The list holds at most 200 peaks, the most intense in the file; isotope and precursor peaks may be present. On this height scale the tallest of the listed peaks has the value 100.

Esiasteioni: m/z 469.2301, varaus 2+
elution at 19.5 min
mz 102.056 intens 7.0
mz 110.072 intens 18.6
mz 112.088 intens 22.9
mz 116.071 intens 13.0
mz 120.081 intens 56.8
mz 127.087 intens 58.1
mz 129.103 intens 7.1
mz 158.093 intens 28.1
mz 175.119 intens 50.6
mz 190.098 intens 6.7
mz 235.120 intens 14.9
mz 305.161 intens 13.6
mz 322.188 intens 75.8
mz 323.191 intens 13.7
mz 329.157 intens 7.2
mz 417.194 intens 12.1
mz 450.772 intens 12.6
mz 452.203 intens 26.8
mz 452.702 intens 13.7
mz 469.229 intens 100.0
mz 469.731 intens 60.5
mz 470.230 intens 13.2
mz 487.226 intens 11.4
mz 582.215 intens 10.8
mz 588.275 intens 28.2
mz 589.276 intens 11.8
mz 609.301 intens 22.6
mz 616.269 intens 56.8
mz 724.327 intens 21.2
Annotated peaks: 175.119 y1 +R, 322.188 y2 +F, 609.301 y5 +SAE, 724.327 y6 +D, 329.157 b2 +(cam)-RD, 487.226 b4 +SA, 616.269 b5 +E, 158.093 y1-17, 305.161 y2-17, 588.275 a5, 469.229 parent(2+), 102.056 immonium E, 112.088 immonium R-17, 120.081 immonium F, 323.191 y2 M+1, 469.731 parent(2+) M+1, 470.230 parent(2+) M+2, 589.276 a5 M+1
Possible sequences:
1) (cam)-RDSAEFR (0.85)
2) something else (0.15)
Chemical formula: C38H60N14O14
Calculated monoisotopic mass: 936.4413 Da
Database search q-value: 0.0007
Protein match: Complement factor H (CFH, F7E3H8)
Protein's organism: Equus caballus
Observed mass: 936.446 Da

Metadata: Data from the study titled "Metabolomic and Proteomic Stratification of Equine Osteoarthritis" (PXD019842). The sample originates from Equus caballus. Experimental condition: material: synovial fluid; extract: ProteoMiner depleted. Protease for the digest: trypsin. Which instrument? Q Exactive.